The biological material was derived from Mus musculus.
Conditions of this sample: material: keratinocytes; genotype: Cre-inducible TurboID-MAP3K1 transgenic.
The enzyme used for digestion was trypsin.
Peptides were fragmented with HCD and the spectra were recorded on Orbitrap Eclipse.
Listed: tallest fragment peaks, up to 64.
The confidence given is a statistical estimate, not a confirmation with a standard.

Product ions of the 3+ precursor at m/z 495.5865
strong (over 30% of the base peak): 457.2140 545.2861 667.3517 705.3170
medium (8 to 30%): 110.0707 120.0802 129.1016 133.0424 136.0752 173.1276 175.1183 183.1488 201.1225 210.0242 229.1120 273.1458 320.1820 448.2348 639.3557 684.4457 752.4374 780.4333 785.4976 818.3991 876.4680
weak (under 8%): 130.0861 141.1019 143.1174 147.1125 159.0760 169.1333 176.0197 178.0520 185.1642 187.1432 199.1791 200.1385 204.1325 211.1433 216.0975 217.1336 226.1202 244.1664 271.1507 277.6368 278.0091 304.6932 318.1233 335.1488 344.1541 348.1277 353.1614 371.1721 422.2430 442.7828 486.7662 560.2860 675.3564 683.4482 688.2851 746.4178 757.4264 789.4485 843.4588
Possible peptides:
* NRE(cam)PLIC(cam)PLC(cam)R - 0.75
* (cam)-NREPLIC(cam)PLC(cam)R - 0.15
Protein's organism: Mus musculus
Peak identities (first sequence):
mz,ion
133.04,imm C(cam)
175.12,y1
183.15,int(PL-28)
211.14,int(PL)
229.11,b3^2+
271.15,b2
273.15,y4^2+
277.64,b4^2+
318.12,y2-17
335.15,y2
353.16,y5^2+
371.17,int(IC(cam)P)
448.23,y3
457.21,b3
545.29,y4
639.36,a5
667.35,b5
688.29,y5-17
705.32,y5
752.44,a6
780.43,b6
818.40,y6